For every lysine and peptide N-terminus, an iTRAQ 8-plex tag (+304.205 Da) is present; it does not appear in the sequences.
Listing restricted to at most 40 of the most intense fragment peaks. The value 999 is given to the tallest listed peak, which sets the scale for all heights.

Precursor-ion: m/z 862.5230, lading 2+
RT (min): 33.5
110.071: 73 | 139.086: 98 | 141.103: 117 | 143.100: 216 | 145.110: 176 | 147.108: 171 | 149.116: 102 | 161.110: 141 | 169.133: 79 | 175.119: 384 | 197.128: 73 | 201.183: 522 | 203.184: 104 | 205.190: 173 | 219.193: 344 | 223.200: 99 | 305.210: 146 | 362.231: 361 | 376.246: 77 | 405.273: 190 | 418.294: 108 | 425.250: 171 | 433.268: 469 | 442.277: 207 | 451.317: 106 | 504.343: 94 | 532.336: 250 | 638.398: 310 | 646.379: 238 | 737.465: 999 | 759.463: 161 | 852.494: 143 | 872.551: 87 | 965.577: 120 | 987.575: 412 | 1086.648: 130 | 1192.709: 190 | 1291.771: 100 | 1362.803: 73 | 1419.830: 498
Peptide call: GAVNLLDVPVPVAR, probability 99%
Mods: only the fixed ones
Molecular formula: C71[13C]7H134N21[15N]O21
Monoisotopic mass: 1723.0299 Da
From protein: Dynamin-1-like protein (DNM1L, A0A3Q1GT71)
Protein's organism: Acanthochromis polyacanthus
Neutral mass: 1723.031 Da
Annotation:
y7+: 737.465
b2+: 433.268
b7+: 987.575
y1+: 175.119
b1+: 362.231
y6+: 638.398
b3+: 532.336
b4+: 646.379
y4+: 442.277
y11+: 1192.709
a2+: 405.273
y4-NH3+: 425.250
b5+: 759.463
whole tag: 305.210
y8+: 852.494
b8+: 1086.648
y9+: 965.577
y12+: 1291.771
a3+: 504.343
b6+: 872.551
internal VP-CO: 169.133
y13+: 1362.803
internal VP: 197.128

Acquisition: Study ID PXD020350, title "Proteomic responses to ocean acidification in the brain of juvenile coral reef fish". Organism(s): Acanthochromis polyacanthus. Proteolysis was carried out with trypsin. Acquisition was done on Q Exactive HF.